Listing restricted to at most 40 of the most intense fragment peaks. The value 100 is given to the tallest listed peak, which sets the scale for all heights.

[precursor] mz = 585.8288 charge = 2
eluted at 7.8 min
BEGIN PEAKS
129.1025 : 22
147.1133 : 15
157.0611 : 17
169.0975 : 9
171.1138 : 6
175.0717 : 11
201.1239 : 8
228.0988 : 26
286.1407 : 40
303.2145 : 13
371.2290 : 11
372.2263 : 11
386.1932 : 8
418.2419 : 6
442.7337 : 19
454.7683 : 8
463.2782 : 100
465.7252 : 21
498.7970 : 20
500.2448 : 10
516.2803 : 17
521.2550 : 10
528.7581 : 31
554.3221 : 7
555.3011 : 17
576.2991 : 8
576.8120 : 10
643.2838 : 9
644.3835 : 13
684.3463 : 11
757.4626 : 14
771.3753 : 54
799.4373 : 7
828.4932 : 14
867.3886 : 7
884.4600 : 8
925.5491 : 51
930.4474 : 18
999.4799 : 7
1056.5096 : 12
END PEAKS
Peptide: SSAPALKGSPQK (prob. 99%)
Modified residues: none; Molecular formula: C50H87N15O17; Calculated mass: 1169.6404 Da; Error: +2.2 ppm; Residues the ladder does not order: L6-K7, G8-S9, P10-Q11
Fragment assignments: y9²⁺ (463.2782), y9 (925.5491), b3-H2O (228.0988), y1-H2O (129.1025), y10²⁺ (498.7970), b2-H2O (157.0611), y5 (516.2803), y1 (147.1133), y7 (757.4626), y8 (828.4932), y3 (372.2263), b2 (175.0717), int AP (169.0975), y9-NH3²⁺ (454.7683), b9 (799.4373)
Another precursor seems to contribute: LGDISEHDRK, 2+, precursor 585.30. Ions: b2 (171.1138), b3 (286.1407), y2 (303.2145), y3 (418.2419), y4 (555.3011), y5 (684.3463), y6 (771.3753), b8 (867.3886), y7 (884.4600), y9 (1056.5096)

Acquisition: Source organism: Desulfofundulus sp. TPOSR. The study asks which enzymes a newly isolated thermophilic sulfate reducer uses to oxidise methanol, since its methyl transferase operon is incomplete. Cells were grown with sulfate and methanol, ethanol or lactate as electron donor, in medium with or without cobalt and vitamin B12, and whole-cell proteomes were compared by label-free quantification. The sample: strain: TPOSR (DSM 110707); genome: GCF_011393055.1; material: cells; treatment: lactate (20 mM) as electron donor; time: mid-exponential phase. Digestion enzyme: trypsin. MS2 spectra: HCD, acquired on Orbitrap Exploris 480.